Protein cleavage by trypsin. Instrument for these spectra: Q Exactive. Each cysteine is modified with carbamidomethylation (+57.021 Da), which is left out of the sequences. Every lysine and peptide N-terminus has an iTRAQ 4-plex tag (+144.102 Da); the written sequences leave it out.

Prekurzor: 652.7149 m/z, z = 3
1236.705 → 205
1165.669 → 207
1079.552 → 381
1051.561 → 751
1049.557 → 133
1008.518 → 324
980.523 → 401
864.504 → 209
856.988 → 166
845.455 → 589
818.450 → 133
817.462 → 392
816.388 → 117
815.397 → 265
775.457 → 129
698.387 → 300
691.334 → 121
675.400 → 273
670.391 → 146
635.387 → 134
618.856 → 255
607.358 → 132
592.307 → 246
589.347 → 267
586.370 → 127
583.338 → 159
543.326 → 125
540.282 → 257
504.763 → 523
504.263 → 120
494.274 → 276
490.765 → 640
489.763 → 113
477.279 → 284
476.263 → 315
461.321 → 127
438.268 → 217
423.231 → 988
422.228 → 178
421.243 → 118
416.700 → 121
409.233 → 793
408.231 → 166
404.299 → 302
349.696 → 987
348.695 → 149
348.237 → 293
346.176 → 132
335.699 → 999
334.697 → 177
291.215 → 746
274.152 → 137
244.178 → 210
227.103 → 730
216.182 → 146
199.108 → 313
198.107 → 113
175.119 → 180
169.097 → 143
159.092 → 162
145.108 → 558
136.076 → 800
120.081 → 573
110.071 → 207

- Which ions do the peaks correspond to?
  - 291.215: y1
- 348.237: y2
- 477.279: y3
- 592.307: y4
- 864.504: y5
- 1165.669: y8
- 583.338: y8^2
- 1236.705: y9
- 618.856: y9^2
- 675.400: y10^2
- 775.457: y12^2
- 856.988: y13^2
- 244.178: b1
- 494.274: b3
- 607.358: b4
- 476.263: b3-18
- 589.347: b4-18
- 216.182: a1
- 136.076: imm Y
- 145.108: tag ion

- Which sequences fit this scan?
  VYSILASTLKDEGK
Estimated confidence: 0.99

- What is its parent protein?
  WD repeat-containing protein 1 (Wdr1, O88342), residues 471 to 484.

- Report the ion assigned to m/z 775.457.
  The annotation at m/z 775.457 is y12^2, which stands for the last 12 residues (SILASTLKDEGK), charge 2+.

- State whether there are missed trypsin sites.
  Cleavage did not occur after K10; the total is 1.

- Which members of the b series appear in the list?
  b1, b3 and b4.